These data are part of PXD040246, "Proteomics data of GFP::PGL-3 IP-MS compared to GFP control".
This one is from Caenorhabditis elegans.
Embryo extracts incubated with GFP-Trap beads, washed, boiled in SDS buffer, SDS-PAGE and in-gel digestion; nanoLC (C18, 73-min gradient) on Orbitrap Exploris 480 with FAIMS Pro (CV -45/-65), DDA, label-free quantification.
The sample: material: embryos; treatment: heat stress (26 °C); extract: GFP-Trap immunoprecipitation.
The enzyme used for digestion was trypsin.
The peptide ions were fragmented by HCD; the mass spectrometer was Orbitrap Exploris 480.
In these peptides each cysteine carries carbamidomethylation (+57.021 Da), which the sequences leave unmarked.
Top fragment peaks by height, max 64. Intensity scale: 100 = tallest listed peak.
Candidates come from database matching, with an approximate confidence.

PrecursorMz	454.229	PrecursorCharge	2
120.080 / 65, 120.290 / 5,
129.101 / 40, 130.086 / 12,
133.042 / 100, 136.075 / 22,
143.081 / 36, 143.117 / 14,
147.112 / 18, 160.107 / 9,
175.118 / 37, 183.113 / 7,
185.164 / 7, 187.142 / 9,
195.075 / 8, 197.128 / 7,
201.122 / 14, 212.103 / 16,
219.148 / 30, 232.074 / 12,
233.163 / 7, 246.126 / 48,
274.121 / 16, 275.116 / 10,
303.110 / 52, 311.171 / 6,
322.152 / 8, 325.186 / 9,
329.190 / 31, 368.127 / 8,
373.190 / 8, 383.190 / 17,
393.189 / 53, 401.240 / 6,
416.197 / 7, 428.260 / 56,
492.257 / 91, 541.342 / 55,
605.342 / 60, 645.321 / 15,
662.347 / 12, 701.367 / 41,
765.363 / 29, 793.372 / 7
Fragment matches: [(175.118, "y1+ +R"), (322.152, "y2+ +M[Oxidation]"), (393.189, "y3+ +A"), (492.257, "y4+ +V"), (605.342, "y5+ +L"), (765.363, "y6+ +C"), (383.190, "y6++"), (143.081, "b2+ +AA"), (303.110, "b3+ +C"), (416.197, "b4+ +L"), (329.190, "y3-CH4SO+"), (428.260, "y4-CH4SO+"), (541.342, "y5-CH4SO+"), (275.116, "a3+"), (373.190, "CLV internal"), (133.042, "Imm-C(cam)")]
Call: AACLVAM[Oxidation]R [0.99]
PTMs: oxidation on M7 | Calculated mass: 906.4415 Da | Bond coverage: 6 of 7 | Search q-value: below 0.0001 | Protein: Stress-induced-phosphoprotein 1 (sti-1, O16259)